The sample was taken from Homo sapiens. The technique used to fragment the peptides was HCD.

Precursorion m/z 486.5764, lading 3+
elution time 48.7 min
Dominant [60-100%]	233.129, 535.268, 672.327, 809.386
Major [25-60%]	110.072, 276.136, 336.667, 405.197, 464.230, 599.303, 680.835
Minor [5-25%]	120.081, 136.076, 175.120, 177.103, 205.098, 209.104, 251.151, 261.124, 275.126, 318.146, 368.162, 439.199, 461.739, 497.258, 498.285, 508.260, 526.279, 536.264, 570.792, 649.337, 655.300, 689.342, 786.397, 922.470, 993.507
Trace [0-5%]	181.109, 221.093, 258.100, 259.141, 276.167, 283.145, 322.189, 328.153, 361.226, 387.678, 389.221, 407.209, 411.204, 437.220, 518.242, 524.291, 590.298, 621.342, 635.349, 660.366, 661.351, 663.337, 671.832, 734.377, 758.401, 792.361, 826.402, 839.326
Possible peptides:
1. PYGFAIHHAGMTR	99%
Mass error: +2.7 ppm; Bond coverage: 12 of 12; From protein: U5 small nuclear ribonucleoprotein 200 kDa helicase (SNRNP200, O75643); Position in protein: 779-791; Organism: Homo sapiens; Measured neutral mass: 1456.707 Da; Order not fixed by the main ion series: none
Peaks accounted for: immonium H (110.072), immonium F (120.081), immonium Y (136.076), y1 (175.120), int. GF-CO (177.103), int. HA-CO (181.109), int. GF (205.098), int. HA (209.104), int. YG (221.093), a2 (233.129), int. IH (251.151), y2-NH3 (259.141), b2 (261.124), int. HH (275.126), int. GFA (276.136), y2 (276.167), b3 (318.146), int. AIH (322.189), y6-NH3++ (328.153), y6++ (336.667), int. YGF (368.162), int. GFAI (389.221), y7++ (405.197), y3 (407.209), int. YGFA (439.199), y8++ (461.739), y4 (464.230), y9++ (497.258), b5-H2O (518.242), y5 (535.268), y10++ (570.792), y11-H2O++ (590.298), y11++ (599.303), a6 (621.342), b6 (649.337), y6-NH3 (655.300), y12-H2O++ (671.832), y6 (672.327), y12++ (680.835), a7 (758.401), b7 (786.397), y7-NH3 (792.361), y7 (809.386), y8 (922.470), y9 (993.507)